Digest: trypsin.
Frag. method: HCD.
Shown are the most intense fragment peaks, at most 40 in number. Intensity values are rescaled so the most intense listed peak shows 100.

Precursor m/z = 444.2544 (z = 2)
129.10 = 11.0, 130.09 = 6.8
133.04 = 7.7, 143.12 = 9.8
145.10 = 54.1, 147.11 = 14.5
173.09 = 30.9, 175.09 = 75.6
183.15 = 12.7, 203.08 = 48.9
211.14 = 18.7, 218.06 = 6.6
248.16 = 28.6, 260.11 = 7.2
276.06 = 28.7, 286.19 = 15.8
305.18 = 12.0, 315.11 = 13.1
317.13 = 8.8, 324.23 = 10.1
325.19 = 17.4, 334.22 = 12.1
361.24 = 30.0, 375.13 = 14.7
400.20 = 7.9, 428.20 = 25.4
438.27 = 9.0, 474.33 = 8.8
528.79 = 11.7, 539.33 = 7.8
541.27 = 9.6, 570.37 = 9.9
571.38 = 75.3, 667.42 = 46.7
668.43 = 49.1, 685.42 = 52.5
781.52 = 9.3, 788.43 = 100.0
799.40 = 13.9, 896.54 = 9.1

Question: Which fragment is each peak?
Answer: 147.11 = y_1 +K, 248.16 = y_2 +T, 361.24 = y_3 +I, 474.33 = y_4 +I, 571.38 = y_5 +P, 286.19 = y_5++, 685.42 = y_6 +N, 788.43 = y_7 +C, 203.08 = b_2 +VC, 317.13 = b_3 +N, 129.10 = y_1-H2O, 130.09 = y_1-NH3, 175.09 = a_2, 183.15 = internal PI-CO, 211.14 = internal PI, 218.06 = internal CN, 315.11 = internal CNP, 324.23 = internal PII, 325.19 = internal NPI, 428.20 = internal CNPI, 438.27 = internal NPII

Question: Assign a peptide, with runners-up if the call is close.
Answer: VCNPIITK [almost certain, 99%]

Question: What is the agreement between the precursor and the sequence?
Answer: The error is -0.4 ppm, given a calculated m/z of 444.2546.

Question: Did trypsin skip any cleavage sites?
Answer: No.

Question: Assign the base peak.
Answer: m/z 788.43 = y_7; the last 7 residues (CNPIITK), charge 1+.

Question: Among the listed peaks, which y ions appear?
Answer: y1, y2, y3, y4, y5, y6 and y7.